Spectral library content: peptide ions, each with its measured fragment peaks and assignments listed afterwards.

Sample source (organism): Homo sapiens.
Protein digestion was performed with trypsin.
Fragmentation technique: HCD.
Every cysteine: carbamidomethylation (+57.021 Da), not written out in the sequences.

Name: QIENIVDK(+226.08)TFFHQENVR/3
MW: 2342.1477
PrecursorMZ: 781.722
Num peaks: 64
110.071 322 Imm-H
120.081 485 Imm-F
129.102 670
175.119 363 y1
196.144 299
197.128 565
200.139 170
214.155 683 a2
224.139 149 b2-H2O
225.123 209 b2-NH3
242.150 198 b2
244.093 347 int EN
302.098 404
310.158 559
354.165 127 b3-NH3
357.177 131 int IEN
388.230 129 y3
391.698 130 y6++
440.214 61
465.234 59 y7++
467.224 98 b4-H2O
468.208 161 b4-NH3
470.207 80 int DK(+226.08)
476.272 69
517.273 161 y4
553.244 89
569.274 79 int VDK(+226.08)
580.310 85 b5-H2O
581.292 151 b5-NH3
589.291 74 y9++
616.314 51
633.306 51
636.301 164
645.332 398 y5
652.312 53
679.377 91 b6-H2O
707.338 457
766.376 473 y10++
775.719 723 prec-H2O+++
806.408 410
823.890 657 y11++
873.425 999 y12++
878.414 179
901.482 253
919.492 250
929.458 424 y7
986.989 256 y14++
1042.502 144 y15-H2O++
1047.551 132
1051.509 393 y15++
1076.526 383 y8
1108.050 45 y16++
1145.554 48
1161.569 93
1162.575 422
1177.574 374 y9
1249.626 26 b9-H2O
1261.650 45
1358.617 27
1376.671 49
1531.748 54 y10
1543.756 32 b11-H2O
1646.773 132 y11
1745.845 56 y12
Assignment confidence: fairly high

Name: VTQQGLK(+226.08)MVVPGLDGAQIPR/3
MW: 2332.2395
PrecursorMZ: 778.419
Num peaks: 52
110.071 363
120.081 498
129.102 630
136.076 447
155.081 205 int PG
175.119 290 y1
201.123 125 b2
211.144 105 int IP
215.139 121
223.108 98
246.156 126
272.172 100 y2
310.158 467
314.098 39
324.228 40
326.171 44
383.195 89 int PGLD
440.215 42 b4-NH3
441.729 39
482.260 45 b7-H2O++
482.749 37 b7-NH3++
491.263 336 b7++
512.283 390 y10++
521.273 80
585.286 71 int K(+226.08)MV
589.314 96
627.349 70 b6
636.314 30
641.373 322 y6
644.376 75
684.356 28 int K(+226.08)MVV
756.399 291 y7
820.393 44
849.405 40
864.445 42
869.487 85 y8
882.454 49
926.510 134 y9
930.448 63
981.517 197 b7
1023.558 999 y10
1044.545 175
1053.001 168
1112.563 178 b8
1122.621 98 y11
1127.597 41
1195.629 35
1211.623 70 b9
1290.685 22
1297.636 31
1310.702 28 b10
2142.021 18
Assignment confidence: fairly high

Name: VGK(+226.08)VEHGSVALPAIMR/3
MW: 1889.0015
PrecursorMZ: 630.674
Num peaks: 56
110.071 228 Imm-H
120.081 154
129.102 220 a2
136.076 82
147.113 77
175.119 130 y1
201.123 35
219.149 36
221.128 33
282.181 37 int ALP
294.170 257 y5++
306.159 20 y2
310.158 227
350.714 14 y6++
366.177 17 int VEH
389.187 14
419.243 57 y3
438.724 55 b6++
467.234 78 b7++
487.747 39
490.281 116 y4
496.753 62
501.745 208 b8-H2O++
510.750 239 b8++
511.270 148 b3
546.286 174
551.278 128 b9-H2O++
587.333 999 y5
610.338 30 b4
690.377 42 y13++
700.417 172 y6
739.378 36 b5
771.454 329 y7
777.367 40
845.915 34
867.462 74 y14++
870.524 90 y8
895.973 280 y15++
903.412 17
921.423 26
933.462 20 b7
957.555 95 y9
992.499 22 a8
1002.485 46 b8-H2O
1014.576 186 y10
1020.492 94 b8
1091.532 54
1101.553 21 b9-H2O
1119.559 37 b9
1151.637 39 y11
1162.600 21 a10
1190.599 151 b10
1204.612 31
1280.681 42 y12
1303.682 48 b11
1379.759 17
Assignment confidence: fairly high

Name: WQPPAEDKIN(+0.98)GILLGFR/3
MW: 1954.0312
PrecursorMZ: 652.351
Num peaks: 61
110.071 557
120.081 810 Imm-F
129.102 810
136.076 622
159.092 801 Imm-W
175.119 507 y1
201.087 174
203.121 807
204.113 255
215.139 173
231.116 196
298.119 286 b2-NH3
303.177 135
310.157 90
310.661 215
315.145 166 b2
326.171 96
350.656 94
411.714 143
431.158 71
433.716 66
464.759 75
492.292 55 y4
503.257 122
523.259 137
547.639 147 y15+++
597.263 117
597.765 179
619.801 310
620.309 971
634.297 170
647.295 125
734.356 521
772.428 200 y14++
775.483 282 y7
783.892 208
820.954 652 y15++
862.927 999
890.513 311 y8
912.464 128
928.512 243
966.446 136
972.391 132
1003.596 138 y9
1061.575 48
1074.537 33
1079.530 47
1092.517 33
1103.432 113
1114.495 44
1115.496 56
1131.692 66 y10
1222.570 36
1226.600 54
1239.608 19
1246.719 43 y11
1336.595 28
1337.594 44
1447.802 27
1450.688 22
1544.843 20
Assignment confidence: high